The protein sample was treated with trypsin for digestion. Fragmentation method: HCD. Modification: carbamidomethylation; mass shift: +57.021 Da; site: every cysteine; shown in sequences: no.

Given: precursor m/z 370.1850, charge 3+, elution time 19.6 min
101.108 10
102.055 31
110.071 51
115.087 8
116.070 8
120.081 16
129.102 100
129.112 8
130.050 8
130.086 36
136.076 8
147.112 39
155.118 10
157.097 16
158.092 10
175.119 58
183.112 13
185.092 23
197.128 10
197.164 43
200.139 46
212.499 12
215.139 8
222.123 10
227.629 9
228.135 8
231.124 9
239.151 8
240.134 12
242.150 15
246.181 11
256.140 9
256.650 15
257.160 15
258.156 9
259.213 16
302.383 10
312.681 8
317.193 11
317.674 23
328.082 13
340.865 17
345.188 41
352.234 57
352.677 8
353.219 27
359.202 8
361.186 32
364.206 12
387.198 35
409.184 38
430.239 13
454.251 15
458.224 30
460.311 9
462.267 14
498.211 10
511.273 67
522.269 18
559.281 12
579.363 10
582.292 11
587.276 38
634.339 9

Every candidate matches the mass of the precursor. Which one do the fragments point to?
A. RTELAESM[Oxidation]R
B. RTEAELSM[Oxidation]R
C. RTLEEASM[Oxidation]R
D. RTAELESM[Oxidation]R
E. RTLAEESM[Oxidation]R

The answer is B.

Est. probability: 0.99
Fragment assignments:
102.055: imm(E)
129.112: a1
158.092: y1-NH3
175.119: y1
258.156: b2
345.188: y3-CH4SO
359.202: a3
387.198: b3
409.184: y3
522.269: y4
559.281: a5
587.276: b5